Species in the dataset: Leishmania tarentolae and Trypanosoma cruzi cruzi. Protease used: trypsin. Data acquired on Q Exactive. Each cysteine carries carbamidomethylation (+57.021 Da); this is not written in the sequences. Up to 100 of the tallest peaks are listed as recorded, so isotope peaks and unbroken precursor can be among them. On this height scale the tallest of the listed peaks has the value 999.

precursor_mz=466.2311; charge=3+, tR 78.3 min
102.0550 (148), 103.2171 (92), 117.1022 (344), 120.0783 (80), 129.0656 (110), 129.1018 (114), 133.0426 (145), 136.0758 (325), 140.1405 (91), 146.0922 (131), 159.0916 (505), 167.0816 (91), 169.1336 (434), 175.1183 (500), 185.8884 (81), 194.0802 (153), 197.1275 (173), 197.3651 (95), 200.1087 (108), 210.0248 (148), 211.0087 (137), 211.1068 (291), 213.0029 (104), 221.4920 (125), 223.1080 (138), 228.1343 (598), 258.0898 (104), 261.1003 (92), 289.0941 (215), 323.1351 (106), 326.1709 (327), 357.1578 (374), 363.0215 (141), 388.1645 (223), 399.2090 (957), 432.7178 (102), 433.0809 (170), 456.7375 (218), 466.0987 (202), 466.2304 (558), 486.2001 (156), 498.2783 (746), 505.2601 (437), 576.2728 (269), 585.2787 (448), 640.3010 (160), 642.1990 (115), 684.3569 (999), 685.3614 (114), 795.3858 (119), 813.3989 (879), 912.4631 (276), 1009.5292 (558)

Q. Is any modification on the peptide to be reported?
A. No.

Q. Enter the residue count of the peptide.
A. It contains 11 residues.

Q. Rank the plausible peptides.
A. VQCPVEWVSHR 0.99

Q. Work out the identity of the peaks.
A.
E immonium	102.06
C(cam) immonium	133.04
W immonium	159.09
internal PV-CO	169.13
y1	175.12
internal PV	197.13
y3^2	200.11
b2-NH3	211.11
b2	228.13
internal CP	258.09
internal QC-CO	261.10
internal QC	289.09
internal PVE	326.17
internal CPV	357.16
b3	388.16
y3	399.21
y7^2	456.74
prec^3	466.23
internal CPVE	486.20
y4	498.28
y8^2	505.26
y9-H2O^2	576.27
y9^2	585.28
y10-H2O^2	640.30
y5	684.36
y5 13C	685.36
y6-H2O	795.39
y6	813.40
y7	912.46
y8	1009.53

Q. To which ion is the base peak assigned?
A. m/z 684.3569 is y5: the last 5 residues (WVSHR), charge 1+.

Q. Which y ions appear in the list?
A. y1, y3, y4, y5, y6, y7, y8 and y9.